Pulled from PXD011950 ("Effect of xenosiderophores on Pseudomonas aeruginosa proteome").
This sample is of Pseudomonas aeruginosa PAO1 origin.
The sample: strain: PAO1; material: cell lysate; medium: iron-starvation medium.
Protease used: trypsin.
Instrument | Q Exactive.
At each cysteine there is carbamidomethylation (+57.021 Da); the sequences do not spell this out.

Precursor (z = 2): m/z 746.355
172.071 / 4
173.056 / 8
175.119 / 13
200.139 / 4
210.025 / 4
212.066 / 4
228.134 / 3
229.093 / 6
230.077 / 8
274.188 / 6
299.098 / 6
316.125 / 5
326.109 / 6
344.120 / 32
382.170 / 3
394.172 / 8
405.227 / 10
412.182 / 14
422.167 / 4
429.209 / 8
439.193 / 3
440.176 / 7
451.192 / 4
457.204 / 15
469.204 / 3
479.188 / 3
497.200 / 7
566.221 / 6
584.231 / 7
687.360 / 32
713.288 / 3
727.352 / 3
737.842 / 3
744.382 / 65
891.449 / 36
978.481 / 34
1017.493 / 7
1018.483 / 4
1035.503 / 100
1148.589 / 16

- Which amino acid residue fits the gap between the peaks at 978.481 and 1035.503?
  The gap equals 57.022 and corresponds to glycine (G), which has a residue mass of 57.021.

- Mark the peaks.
    175.119 y1 +R
  274.188 y2 +V
  405.227 y3 +M
  687.360 y6 +PGQ
  744.382 y7 +G
  891.449 y8 +F
  978.481 y9 +S
  1035.503 y10 +G
  1148.589 y11 +L
  173.056 b2 +DG
  230.077 b3 +G
  344.120 b4 +N
  457.204 b5 +L
  727.352 y7-17
  1017.493 y10-18
  1018.483 y10-17
  212.066 b3-18
  326.109 b4-18
  439.193 b5-18
  440.176 b5-17
  497.200 b6-17
  584.231 b7-17
  316.125 a4
  429.209 a5
  737.842 parent-17^2+
  172.071 GN internal
  200.139 NL-28 internal
  228.134 NL internal
  229.093 GGN internal

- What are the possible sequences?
  DGGNLGSFGPGQMVR
Estimated confidence: 99%

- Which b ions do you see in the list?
  b2, b3, b4 and b5.